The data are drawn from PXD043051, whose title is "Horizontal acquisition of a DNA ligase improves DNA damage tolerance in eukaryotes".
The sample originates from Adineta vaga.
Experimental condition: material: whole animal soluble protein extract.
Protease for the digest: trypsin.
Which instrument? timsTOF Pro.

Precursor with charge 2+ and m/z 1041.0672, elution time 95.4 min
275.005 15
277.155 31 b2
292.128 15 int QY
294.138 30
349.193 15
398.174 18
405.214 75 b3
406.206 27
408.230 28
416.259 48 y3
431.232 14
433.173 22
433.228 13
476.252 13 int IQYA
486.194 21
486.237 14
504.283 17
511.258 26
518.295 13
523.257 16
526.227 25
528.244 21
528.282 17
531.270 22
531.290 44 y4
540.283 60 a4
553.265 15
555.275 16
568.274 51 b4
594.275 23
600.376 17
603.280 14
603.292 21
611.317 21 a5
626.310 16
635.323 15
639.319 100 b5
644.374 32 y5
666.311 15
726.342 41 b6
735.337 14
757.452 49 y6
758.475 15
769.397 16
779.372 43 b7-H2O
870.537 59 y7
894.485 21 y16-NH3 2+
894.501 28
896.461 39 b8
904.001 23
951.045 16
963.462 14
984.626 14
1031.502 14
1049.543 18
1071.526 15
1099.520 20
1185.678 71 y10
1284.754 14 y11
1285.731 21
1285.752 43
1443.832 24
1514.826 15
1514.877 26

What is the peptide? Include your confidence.
YIQYASAVDSLLLLDQLR
Confidence in the match: almost certain
Close rivals: -

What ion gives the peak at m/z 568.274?
Peak at m/z 568.274, assigned b4: the first 4 residues (YIQY), charge 1+.

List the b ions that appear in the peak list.
b2, b3, b4, b5, b6 and b8.